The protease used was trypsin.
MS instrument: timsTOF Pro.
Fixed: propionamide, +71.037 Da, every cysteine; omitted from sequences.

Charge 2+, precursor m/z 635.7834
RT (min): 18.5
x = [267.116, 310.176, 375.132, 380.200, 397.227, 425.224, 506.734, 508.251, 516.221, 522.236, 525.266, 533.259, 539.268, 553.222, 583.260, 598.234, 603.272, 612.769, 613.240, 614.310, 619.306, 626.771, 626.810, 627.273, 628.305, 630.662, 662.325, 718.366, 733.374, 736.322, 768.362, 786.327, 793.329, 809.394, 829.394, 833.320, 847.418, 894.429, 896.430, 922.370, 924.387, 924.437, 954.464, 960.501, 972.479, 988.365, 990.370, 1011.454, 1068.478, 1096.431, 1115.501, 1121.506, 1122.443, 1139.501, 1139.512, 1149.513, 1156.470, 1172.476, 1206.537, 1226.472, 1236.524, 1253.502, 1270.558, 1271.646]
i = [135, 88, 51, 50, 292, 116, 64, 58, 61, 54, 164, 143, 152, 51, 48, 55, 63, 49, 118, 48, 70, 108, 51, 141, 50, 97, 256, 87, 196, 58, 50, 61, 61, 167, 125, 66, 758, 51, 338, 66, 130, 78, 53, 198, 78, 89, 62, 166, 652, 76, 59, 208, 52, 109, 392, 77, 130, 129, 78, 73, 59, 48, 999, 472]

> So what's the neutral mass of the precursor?
The calculation (m/z − 1.00728) × 2 returns 1269.552 Da.

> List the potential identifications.
  MAGDSFHSQYK	99%

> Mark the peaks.
310.176  y2
525.266  y4
662.325  y5
809.394  y6
896.430  y7
1011.454  y8
1068.478  y9
1139.512  y10
375.132  b4
833.320  b8
1121.506  y10-H2O
626.771  p-H2O++
1270.558  p
516.221  internal HSQY
627.273  p-H2O++ M+1

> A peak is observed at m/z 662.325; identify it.
The peak at m/z 662.325 comes from y5, that is, the last 5 residues (HSQYK), charge 1+.

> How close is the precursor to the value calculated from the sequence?
Calc. m/z 635.7797, error +5.8 ppm.